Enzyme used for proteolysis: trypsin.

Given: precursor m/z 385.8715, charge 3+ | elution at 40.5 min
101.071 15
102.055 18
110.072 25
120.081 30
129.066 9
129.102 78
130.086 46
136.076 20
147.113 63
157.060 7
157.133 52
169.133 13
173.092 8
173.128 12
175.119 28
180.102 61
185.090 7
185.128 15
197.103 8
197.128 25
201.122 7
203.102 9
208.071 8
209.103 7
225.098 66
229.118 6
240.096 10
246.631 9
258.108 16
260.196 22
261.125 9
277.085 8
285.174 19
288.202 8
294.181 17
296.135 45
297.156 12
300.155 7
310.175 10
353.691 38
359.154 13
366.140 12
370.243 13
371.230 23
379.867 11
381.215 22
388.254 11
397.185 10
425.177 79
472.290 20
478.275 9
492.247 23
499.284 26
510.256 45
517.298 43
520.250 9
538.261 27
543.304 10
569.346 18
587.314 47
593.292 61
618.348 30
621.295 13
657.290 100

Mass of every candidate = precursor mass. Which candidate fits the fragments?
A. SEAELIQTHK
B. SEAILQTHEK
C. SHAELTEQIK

SHAELTEQIK, labeled C. Totals of matched b and y ions: 1 for A, 1 for B and 9 for C.

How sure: 99%
Interpreted peaks: 101.07 -> imm. Q, 102.06 -> imm. E, 110.07 -> imm. H, 129.10 -> y1-H2O, 130.09 -> y1-NH3, 147.11 -> y1, 197.10 -> a2, 225.10 -> b2, 260.20 -> y2, 296.14 -> b3, 359.15 -> int TEQ, 370.24 -> y3-H2O, 371.23 -> y3-NH3, 379.87 -> p-H2O(3+), 388.25 -> y3, 397.19 -> a4, 425.18 -> b4, 499.28 -> y4-H2O, 517.30 -> y4, 520.25 -> b5-H2O, 538.26 -> b5, 618.35 -> y5, 621.30 -> b6-H2O